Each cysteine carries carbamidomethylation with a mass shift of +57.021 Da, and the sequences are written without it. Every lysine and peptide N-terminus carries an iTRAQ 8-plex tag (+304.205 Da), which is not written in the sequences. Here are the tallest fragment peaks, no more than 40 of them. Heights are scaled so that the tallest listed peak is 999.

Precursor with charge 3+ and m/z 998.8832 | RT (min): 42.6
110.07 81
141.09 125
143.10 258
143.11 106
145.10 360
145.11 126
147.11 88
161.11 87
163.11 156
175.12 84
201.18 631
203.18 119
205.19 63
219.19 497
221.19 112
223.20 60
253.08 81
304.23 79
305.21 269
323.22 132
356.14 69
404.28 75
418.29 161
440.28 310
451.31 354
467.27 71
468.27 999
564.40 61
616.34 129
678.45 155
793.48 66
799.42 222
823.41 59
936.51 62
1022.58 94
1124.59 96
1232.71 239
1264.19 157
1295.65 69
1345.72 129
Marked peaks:
* 356.14 = internal PEE
* 440.28 = a(1)
* 451.31 = y(1)
* 468.27 = b(1)
* 564.40 = y(2)
* 678.45 = y(3)
* 793.48 = y(4)
* 823.41 = b(4)
* 936.51 = b(5)
* 1022.58 = y(6)
* 1232.71 = y(8)
* 1264.19 = y(16)²⁺
Best hit: YPEELSFCKPITQDNLK
ID confidence: 99%
Runners-up: none
PTMs: only the fixed ones | Formula: C114[13C]21H216N31[15N]3O39S | Monoisotopic mass: 2993.6300 Da | Precursor mass error: -0.8 ppm | Intensity explained: 37% | Backbone bonds with an ion: 9 of 16 | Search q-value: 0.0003 | Protein match: PH domain-containing protein (C7M84_011497, A0A423T189) | Species: Penaeus vannamei | Observed mass: 2993.628 Da | Order not fixed by the main ion series: P2-E4, S6-K9, P10-I11, T12-Q13

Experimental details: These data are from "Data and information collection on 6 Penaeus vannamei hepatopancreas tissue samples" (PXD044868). Organism of origin: Penaeus vannamei. Recorded for this sample: material: hepatopancreas; treatment: white spot syndrome virus infection; time: 12 h post infection. Digestion enzyme: trypsin. The peptides were measured on Q Exactive HF.